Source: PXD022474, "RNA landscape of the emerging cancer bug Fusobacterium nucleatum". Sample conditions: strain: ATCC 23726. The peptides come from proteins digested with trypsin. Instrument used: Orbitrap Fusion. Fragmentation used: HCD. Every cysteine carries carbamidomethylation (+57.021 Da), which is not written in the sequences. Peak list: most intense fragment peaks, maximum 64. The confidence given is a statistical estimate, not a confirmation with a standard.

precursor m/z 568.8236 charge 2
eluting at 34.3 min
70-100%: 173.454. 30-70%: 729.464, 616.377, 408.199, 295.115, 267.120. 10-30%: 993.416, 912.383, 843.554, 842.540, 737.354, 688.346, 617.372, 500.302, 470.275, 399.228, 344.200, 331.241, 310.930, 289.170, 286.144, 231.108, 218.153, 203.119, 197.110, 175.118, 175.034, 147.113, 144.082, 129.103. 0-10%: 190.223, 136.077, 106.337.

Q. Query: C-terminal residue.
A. Lysine, written K.

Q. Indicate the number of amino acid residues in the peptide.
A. It has 10 residues.

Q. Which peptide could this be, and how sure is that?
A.
- M[Oxidation]FLLGIDIAK | 99%

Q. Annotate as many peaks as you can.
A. y1-H2O (129.10); y1 (147.11); y2 (218.15); a2 (267.12); int(GID) (286.14); b2 (295.12); y3 (331.24); b3-CH4SO (344.20); int(LGID) (399.23); b3 (408.20); y6 (616.38); y7 (729.46); y8 (842.54)

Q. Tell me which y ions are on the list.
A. y1, y2, y3, y6, y7 and y8.

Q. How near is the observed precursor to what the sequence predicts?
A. A theoretical m/z of 568.8228 puts the error at +1.3 ppm.

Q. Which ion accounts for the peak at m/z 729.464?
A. The peak at m/z 729.464 comes from y7, that is, the last 7 residues (LGIDIAK), charge 1+.

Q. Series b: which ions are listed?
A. b2 and b3.